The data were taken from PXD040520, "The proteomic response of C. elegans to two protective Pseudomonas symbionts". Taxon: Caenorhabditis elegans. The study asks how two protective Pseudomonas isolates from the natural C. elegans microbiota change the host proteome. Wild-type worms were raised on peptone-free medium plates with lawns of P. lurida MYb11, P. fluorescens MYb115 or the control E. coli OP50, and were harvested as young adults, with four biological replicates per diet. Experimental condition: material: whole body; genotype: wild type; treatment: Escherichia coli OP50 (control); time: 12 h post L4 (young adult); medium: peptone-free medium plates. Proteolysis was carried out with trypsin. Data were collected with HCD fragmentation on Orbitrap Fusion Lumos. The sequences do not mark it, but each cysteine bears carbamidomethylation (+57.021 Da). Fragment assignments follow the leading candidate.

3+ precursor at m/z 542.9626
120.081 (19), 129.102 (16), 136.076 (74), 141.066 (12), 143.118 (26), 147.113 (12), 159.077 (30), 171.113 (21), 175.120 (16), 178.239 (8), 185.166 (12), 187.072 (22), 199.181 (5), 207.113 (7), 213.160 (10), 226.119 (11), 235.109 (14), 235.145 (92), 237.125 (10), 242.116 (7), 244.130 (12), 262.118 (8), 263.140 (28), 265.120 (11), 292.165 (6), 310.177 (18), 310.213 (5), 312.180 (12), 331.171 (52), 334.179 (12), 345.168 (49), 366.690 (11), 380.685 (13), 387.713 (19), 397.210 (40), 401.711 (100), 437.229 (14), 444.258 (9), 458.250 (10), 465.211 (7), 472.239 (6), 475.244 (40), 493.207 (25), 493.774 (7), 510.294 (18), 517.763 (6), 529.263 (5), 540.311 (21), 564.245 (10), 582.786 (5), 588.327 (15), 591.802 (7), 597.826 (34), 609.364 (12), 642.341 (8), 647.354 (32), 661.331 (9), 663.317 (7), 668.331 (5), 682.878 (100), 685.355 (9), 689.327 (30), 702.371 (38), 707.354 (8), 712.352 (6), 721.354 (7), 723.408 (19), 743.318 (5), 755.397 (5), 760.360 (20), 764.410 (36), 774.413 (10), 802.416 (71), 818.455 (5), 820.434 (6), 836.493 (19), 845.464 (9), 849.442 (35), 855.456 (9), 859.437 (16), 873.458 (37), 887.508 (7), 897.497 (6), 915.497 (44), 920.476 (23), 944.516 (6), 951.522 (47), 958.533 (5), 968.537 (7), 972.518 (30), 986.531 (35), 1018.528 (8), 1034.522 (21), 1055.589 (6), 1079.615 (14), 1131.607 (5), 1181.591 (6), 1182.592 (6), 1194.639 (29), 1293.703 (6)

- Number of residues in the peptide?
  A total of 14 residues.

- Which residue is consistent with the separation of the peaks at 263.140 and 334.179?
  Peak-to-peak difference 71.039; matches alanine (A), residue mass 71.037.

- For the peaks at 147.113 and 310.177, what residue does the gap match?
  They sit 163.064 apart, and that matches tyrosine (Y) (residue mass 163.063).

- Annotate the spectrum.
  129.102 is y1-H2O, 136.076 is imm Y, 147.113 is y1, 235.145 is a2, 263.140 is b2, 292.165 is y2-H2O, 310.177 is y2, 334.179 is b3, 397.210 is y3, 472.239 is int. DKDL, 510.294 is y4, 540.311 is y9(2+), 597.826 is y10(2+), 609.364 is y5, 647.354 is y11(2+), 682.878 is y12(2+), 723.408 is y6, 764.410 is y13(2+), 836.493 is y7, 951.522 is y8, 1018.528 is b9, 1079.615 is y9, 1194.639 is y10, 1293.703 is y11

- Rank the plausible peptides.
  #1 VYAVDKDLNVISYK, probability 0.99
Likely co-fragmented peptide: GETGTFNAFNIYHR/3 at m/z 542.93, with 175.120 is y1, 187.072 is b2, 312.180 is y2, 475.244 is y3, 588.327 is y4, 702.371 is y5, 849.442 is y6, 920.476 is y7, 1034.522 is y8, 1181.591 is y9